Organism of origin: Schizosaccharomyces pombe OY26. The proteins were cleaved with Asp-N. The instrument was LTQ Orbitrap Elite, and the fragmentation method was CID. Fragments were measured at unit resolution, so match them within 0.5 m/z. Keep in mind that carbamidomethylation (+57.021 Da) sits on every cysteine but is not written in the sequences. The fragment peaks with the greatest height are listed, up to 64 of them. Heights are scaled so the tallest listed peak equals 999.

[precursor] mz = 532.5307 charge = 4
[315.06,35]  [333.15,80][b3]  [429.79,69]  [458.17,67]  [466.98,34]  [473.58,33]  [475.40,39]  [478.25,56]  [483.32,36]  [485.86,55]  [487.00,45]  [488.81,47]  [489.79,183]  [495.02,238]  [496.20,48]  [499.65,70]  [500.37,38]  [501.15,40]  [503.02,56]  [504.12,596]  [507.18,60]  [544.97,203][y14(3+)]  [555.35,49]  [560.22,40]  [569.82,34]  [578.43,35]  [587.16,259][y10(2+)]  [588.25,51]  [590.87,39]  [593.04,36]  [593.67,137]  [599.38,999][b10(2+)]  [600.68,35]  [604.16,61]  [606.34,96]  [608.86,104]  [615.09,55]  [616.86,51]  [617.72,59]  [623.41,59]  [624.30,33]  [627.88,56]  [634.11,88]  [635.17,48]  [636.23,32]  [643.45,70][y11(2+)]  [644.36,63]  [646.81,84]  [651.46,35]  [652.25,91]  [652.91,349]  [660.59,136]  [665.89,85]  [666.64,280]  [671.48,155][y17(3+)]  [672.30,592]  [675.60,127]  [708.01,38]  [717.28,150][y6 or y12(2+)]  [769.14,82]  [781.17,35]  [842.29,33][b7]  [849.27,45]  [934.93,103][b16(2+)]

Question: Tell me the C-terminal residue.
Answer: Leucine or isoleucine, L/I.

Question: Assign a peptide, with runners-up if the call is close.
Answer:
* DGCYAKFLNKRGSLQEKL, probability 0.99

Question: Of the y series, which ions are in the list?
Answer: y10, y11, y14 and y17.